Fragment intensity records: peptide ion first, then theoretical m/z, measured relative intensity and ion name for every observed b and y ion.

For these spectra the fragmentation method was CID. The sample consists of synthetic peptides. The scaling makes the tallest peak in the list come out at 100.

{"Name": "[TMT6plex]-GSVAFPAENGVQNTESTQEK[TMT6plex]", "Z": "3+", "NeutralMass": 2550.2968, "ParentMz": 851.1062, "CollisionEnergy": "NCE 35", "msms": [[287.192, 2, "b(1)"], [374.224, 7, "b(2)"], [376.276, 50, "y(1)"], [473.292, 20, "b(3)"], [505.318, 61, "y(2)"], [526.277, 1, "y(7) 2+"], [544.329, 31, "b(4)"], [583.299, 7, "y(8) 2+"], [633.377, 23, "y(3)"], [647.328, 16, "y(9) 2+"], [691.398, 100, "b(5)"], [696.862, 9, "y(10) 2+"], [725.373, 10, "y(11) 2+"], [734.425, 18, "y(4)"], [782.394, 8, "y(12) 2+"], [788.450, 3, "b(6)"], [821.457, 48, "y(5)"], [859.488, 6, "b(7)"], [930.960, 11, "y(15) 2+"], [950.499, 33, "y(6)"], [988.530, 14, "b(8)"], [1004.495, 12, "y(16) 2+"], [1040.013, 11, "y(17) 2+"], [1051.547, 13, "y(7)"], [1089.547, 13, "y(18) 2+"], [1102.573, 10, "b(9)"], [1133.063, 1, "y(19) 2+"], [1159.594, 11, "b(10)"], [1165.590, 11, "y(8)"], [1258.663, 30, "b(11)"], [1293.648, 12, "y(9)"], [1386.721, 17, "b(12)"], [1500.764, 4, "b(13)"], [1563.781, 2, "y(12)"], [1601.812, 2, "b(14)"], [1730.855, 1, "b(15)"]]}

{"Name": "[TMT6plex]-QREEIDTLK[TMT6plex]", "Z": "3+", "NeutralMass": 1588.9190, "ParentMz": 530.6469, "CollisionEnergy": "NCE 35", "msms": [[257.669, 1, "b(2) 2+"], [322.190, 3, "b(3) 2+"], [358.229, 1, "b(1)"], [376.276, 15, "y(1)"], [386.711, 16, "b(4) 2+"], [443.253, 4, "b(5) 2+"], [489.360, 8, "y(2)"], [500.767, 100, "b(6) 2+"], [551.291, 4, "b(7) 2+"], [590.407, 44, "y(3)"], [607.833, 3, "b(8) 2+"], [616.856, 3, "y(8) 2+"], [705.434, 7, "y(4)"], [772.415, 2, "b(4)"], [818.518, 4, "y(5)"], [947.561, 1, "y(6)"], [1000.526, 2, "b(6)"]]}

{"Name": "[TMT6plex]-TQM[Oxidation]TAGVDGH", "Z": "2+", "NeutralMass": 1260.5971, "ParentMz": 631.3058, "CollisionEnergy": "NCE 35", "msms": [[213.098, 53, "y(2)"], [328.125, 53, "y(3)"], [328.654, 12, "y(7) 2+"], [331.218, 6, "b(1)"], [427.194, 6, "y(4)"], [459.276, 12, "b(2)"], [466.201, 6, "y(9) 2+"], [484.215, 41, "y(5)"], [555.252, 18, "y(6)"], [606.312, 18, "b(3)"], [656.300, 6, "y(7)"], [707.360, 18, "b(4)"], [778.397, 47, "b(5)"], [835.418, 18, "b(6)"], [934.487, 76, "b(7)"], [1049.513, 100, "b(8)"], [1106.535, 82, "b(9)"]]}

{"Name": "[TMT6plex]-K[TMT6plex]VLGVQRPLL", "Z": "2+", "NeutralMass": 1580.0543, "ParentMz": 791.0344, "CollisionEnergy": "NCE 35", "msms": [[342.239, 3, "y(3)"], [478.339, 6, "b(5) 2+"], [497.824, 1, "y(9) 2+"], [498.340, 4, "y(4)"], [542.368, 15, "b(6) 2+"], [587.428, 31, "b(1)"], [620.419, 100, "b(7) 2+"], [626.398, 6, "y(5)"], [668.945, 6, "b(8) 2+"], [686.497, 20, "b(2)"], [725.467, 54, "y(6)"], [782.488, 51, "y(7)"], [799.581, 9, "b(3)"], [856.602, 10, "b(4)"], [895.572, 15, "y(8)"], [955.670, 12, "b(5)"], [994.641, 26, "y(9)"], [1083.729, 11, "b(6)"], [1239.830, 3, "b(7)"]]}

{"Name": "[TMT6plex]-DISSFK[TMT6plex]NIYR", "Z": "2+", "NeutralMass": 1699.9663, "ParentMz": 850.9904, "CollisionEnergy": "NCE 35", "msms": [[338.182, 2, "y(2)"], [345.197, 15, "b(1)"], [451.266, 1, "y(3)"], [458.281, 6, "b(2)"], [535.321, 1, "y(6) 2+"], [545.313, 5, "b(3)"], [565.309, 4, "y(4)"], [568.839, 2, "b(6) 2+"], [578.837, 3, "y(7) 2+"], [622.353, 5, "y(8) 2+"], [625.861, 13, "b(7) 2+"], [632.345, 3, "b(4)"], [678.896, 100, "y(9) 2+"], [682.403, 13, "b(8) 2+"], [763.935, 17, "b(9) 2+"], [779.414, 2, "b(5)"], [922.567, 5, "y(5)"], [1069.636, 6, "y(6)"], [1136.672, 4, "b(6)"], [1156.668, 7, "y(7)"], [1243.700, 17, "y(8)"], [1250.714, 4, "b(7)"], [1356.784, 14, "y(9)"], [1363.799, 4, "b(8)"], [1526.862, 11, "b(9)"]]}

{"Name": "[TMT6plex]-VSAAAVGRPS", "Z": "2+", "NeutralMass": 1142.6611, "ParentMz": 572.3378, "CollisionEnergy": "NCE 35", "msms": [[203.103, 6, "y(2)"], [329.239, 11, "b(1)"], [416.225, 16, "y(4)"], [471.290, 100, "b(8) 2+"], [487.308, 11, "b(3)"], [515.294, 4, "y(5)"], [519.817, 17, "b(9) 2+"], [586.331, 5, "y(6)"], [629.382, 21, "b(5)"], [657.368, 11, "y(7)"], [728.405, 30, "y(8)"], [785.472, 8, "b(7)"], [815.437, 34, "y(9)"], [941.573, 1, "b(8)"]]}

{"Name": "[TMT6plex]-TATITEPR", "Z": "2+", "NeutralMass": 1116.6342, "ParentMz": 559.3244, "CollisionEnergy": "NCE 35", "msms": [[175.119, 10, "y(1)"], [272.172, 86, "y(2)"], [331.218, 6, "b(1)"], [401.214, 1, "y(3)"], [402.255, 6, "b(2)"], [502.262, 4, "y(4)"], [503.303, 8, "b(3)"], [615.346, 3, "y(5)"], [616.387, 11, "b(4)"], [716.394, 7, "y(6)"], [717.434, 13, "b(5)"], [787.431, 9, "y(7)"], [846.477, 100, "b(6)"], [943.530, 5, "b(7)"]]}